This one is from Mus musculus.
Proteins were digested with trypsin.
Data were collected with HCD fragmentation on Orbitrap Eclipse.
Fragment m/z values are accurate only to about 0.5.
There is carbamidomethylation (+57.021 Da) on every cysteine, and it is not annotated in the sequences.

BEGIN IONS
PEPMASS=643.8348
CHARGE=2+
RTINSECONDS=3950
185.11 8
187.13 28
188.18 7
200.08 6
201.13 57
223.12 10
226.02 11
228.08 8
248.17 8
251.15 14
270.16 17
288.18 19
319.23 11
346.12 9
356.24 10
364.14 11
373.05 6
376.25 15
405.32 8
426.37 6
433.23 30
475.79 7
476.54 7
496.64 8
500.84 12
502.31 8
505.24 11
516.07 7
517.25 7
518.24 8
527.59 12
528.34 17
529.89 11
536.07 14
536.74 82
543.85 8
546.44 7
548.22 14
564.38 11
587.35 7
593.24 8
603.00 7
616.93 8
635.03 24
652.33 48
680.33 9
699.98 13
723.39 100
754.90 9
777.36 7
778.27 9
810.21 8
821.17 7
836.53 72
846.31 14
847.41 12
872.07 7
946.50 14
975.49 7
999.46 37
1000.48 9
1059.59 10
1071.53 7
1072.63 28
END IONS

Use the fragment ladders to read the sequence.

The precursor ion (m/z 643.8348, charge 2+) has a neutral mass of 1285.655 Da.

The y series is read from the C-terminus and starts from water plus a proton (19.018):
y2 248.17: +229.15 = a gap, perhaps D + N, or K/Q + T
y3 319.23: +71.06 = A
y4 376.25: +57.02 = G
y5 505.24: +128.99 = E
y6 652.33: +147.09 = F
y7 723.39: +71.06 = A
y8 836.53: +113.14 = L/I
y9 999.46: +162.93 = Y
MH+ minus the last y ion: 287.20 = a gap, perhaps M + R, or T + W

b series, N-terminal residue first, counted from a proton (1.007):
b2 201.13: +200.12 = a gap, perhaps A + E, or L/I + S, or T + V
b3 288.18: +87.05 = S
b5 564.38: +276.20 = a gap, perhaps E + F, or E + M(+15.99), or L/I + Y

From these steps alone: [200.12 Da]SYLAFEGA[229.15 Da]. I and L are not distinguished.

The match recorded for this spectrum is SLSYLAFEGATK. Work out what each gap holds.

- SL: calculated 200.116, observed 200.12
- TK: calculated 229.143, observed 229.15
Peptide mass: 1285.655 Da (calculated).

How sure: very high
Peak labels:
ion	m/z
y2	248.17
y3	319.23
y4	376.25
y5	505.24
y6	652.33
y7	723.39
y8	836.53
y9	999.46
y10(2+)	543.85
b2	201.13
b3	288.18
b5	564.38
b3-H2O	270.16
b4-H2O	433.23
b5-H2O	546.44
prec-H2O(2+)	635.03
y9 isotope	1000.48